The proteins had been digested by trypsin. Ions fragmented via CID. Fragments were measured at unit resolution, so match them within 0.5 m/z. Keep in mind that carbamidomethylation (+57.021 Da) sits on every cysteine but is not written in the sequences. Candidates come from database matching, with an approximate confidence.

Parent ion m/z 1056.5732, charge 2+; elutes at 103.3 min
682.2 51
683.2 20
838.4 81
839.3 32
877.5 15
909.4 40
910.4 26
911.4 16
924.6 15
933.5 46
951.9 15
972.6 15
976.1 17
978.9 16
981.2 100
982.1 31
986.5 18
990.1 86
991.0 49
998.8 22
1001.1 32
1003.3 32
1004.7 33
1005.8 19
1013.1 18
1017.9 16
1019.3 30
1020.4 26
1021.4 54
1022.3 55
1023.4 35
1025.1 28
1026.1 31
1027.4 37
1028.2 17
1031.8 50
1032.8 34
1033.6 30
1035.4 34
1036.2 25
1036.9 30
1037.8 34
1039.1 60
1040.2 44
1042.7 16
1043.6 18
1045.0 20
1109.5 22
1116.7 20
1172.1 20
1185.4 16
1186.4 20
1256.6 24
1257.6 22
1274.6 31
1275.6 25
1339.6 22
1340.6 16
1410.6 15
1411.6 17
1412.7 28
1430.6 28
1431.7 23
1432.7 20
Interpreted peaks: {"y8": 838.4, "y10": 1022.3, "y6": 682.2, "b19²⁺": 933.5, "y9": 909.4, "y10 iso1": 1023.4, "y8 iso1": 839.3, "b10": 1003.3, "b13": 1274.6, "b15-H2O": 1412.7, "b15": 1430.6, "y9 iso1": 910.4, "b13 iso1": 1275.6, "b13-H2O": 1256.6, "b15 iso1": 1431.7, "y11": 1109.5, "b13-H2O iso1": 1257.6, "y13": 1339.6, "y6 iso1": 683.2, "y13 iso1": 1340.6, "y14": 1410.6}
First choice: GTFLLGLAETSLAGVANHLLD
Chance of being right: 99%
Modified residues: none
Chemical formula: C95H154N24O30
Monoisotopic mass: 2111.1263 Da
Bond coverage: 8 of 20
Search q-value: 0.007
Precursor neutral mass: 2111.132 Da
Order not fixed by the main ion series: G1-L7, E9-T10, G14-V15, A16-L19, L20-D21